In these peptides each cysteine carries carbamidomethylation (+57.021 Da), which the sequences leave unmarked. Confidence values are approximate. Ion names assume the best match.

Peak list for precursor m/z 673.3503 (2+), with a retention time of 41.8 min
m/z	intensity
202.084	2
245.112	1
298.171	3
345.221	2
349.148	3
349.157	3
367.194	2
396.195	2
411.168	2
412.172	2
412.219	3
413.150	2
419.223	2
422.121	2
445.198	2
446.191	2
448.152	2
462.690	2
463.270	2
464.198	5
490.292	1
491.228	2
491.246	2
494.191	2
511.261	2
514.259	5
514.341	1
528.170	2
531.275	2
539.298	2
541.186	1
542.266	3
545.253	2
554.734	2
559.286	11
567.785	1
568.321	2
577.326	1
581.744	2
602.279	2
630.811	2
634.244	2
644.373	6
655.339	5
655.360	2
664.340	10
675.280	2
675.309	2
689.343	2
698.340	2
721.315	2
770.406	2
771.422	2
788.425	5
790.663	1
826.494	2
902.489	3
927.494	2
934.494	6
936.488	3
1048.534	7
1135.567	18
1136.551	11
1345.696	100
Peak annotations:
* 464.20 = y(4)+
* 934.49 = y(8)+
* 1048.53 = y(9)+ +N
* 1135.57 = y(10)+ +S
* 298.17 = b(3)+ +PIS
* 412.22 = b(4)+ +N
* 559.29 = b(5)+ +F
* 245.11 = y(2)-NH3+
* 446.19 = y(4)-H2O+
* 770.41 = y(7)-NH3+
* 542.27 = b(5)-NH3+
* 655.34 = b(6)-NH3+
* 664.34 = parent-H2O++
* 1345.70 = parent+
* 349.15 = internal SNF
Assignment: PISNFLPISDDK
Estimated confidence: 75%
Other contenders: none

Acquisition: Species sampled: Caulobacter vibrioides NA1000. The sample: strain: NA1000; medium: PYE. The peptides come from proteins digested with trypsin. Data acquired on timsTOF Pro.